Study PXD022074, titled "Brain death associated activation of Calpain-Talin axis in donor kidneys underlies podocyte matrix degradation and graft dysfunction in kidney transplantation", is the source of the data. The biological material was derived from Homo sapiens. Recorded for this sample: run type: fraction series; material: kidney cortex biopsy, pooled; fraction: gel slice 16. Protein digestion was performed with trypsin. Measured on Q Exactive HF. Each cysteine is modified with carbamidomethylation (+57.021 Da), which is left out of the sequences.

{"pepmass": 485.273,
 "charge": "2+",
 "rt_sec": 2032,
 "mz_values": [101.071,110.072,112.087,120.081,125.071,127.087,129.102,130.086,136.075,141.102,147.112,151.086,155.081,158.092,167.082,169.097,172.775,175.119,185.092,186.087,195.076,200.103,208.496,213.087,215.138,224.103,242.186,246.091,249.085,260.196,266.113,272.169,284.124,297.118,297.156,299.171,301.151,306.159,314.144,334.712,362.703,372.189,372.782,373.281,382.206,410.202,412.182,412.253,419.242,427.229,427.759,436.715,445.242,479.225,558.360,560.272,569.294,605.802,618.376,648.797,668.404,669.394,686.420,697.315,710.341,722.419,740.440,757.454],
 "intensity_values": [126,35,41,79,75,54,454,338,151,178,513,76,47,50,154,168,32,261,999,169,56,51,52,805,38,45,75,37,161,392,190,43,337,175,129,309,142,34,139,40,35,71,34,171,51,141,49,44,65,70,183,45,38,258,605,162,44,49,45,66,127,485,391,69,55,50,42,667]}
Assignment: DPAQGQLLK
Probability: 99%
Share of listed intensity explained: 73%; Bonds covered: 7 of 8; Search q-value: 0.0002; From protein: Glycerol-3-phosphate dehydrogenase [NAD(+)], cytoplasmic (GPD1, P21695); Taxon: Homo sapiens; Observed mass: 968.531 Da; Residues the ladder does not order: G5-Q6
Fragment annotation:
* 147.112 = y1
* 260.196 = y2
* 373.281 = y3
* 558.360 = y5
* 686.420 = y6
* 757.454 = y7
* 427.759 = y8++
* 213.087 = b2
* 284.124 = b3
* 412.182 = b4
* 710.341 = b7
* 129.102 = y1-H2O
* 130.086 = y1-NH3
* 242.186 = y2-H2O
* 669.394 = y6-NH3
* 419.242 = y8-NH3++
* 195.076 = b2-H2O
* 266.113 = b3-H2O
* 185.092 = a2
* 141.102 = int(PA-CO)
* 158.092 = int(QG-CO)
* 169.097 = int(PA)
* 186.087 = int(QG)
* 200.103 = int(AQ)
* 297.156 = int(PAQ)
* 299.171 = int(GQL)
* 314.144 = int(QGQ)
* 412.253 = int(GQLL)
* 427.229 = int(QGQL)
* 101.071 = immonium Q